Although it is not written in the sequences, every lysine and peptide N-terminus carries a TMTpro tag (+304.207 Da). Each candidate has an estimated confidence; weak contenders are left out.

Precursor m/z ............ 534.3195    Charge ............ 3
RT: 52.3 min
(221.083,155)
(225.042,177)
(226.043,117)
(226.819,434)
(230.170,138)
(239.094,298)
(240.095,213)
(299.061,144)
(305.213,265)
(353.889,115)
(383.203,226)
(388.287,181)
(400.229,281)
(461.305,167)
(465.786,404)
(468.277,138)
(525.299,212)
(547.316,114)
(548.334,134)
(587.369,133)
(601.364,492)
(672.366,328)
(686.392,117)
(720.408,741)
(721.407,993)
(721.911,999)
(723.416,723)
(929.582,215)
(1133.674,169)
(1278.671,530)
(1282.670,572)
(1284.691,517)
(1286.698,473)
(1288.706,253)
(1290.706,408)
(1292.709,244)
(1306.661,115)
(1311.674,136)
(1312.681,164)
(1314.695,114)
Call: YGFPKPQR (highly likely)
Explained intensity: 19%
From protein: Transcriptional regulator, MerR family (merR, Q6MPC6)
Protein positions: 34-41
Observed mass: 1599.937 Da
Matched peaks:
mz,ion
305.213,tag ion
383.203,y3-NH3
400.229,y3
468.277,b1
525.299,b2
601.364,b5 2+
672.366,b3
929.582,y5
1133.674,y7

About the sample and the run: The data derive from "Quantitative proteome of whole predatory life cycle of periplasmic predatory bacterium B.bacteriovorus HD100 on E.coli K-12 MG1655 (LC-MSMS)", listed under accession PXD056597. The material is from Bdellovibrio bacteriovorus HD100. Recorded for this sample: strain: HD100 and K-12 MG1655; material: cell pellet; genotype: wild type; medium: Ca/HEPES buffer. The protein sample was treated with trypsin for digestion. The spectra were recorded on Orbitrap Fusion Lumos.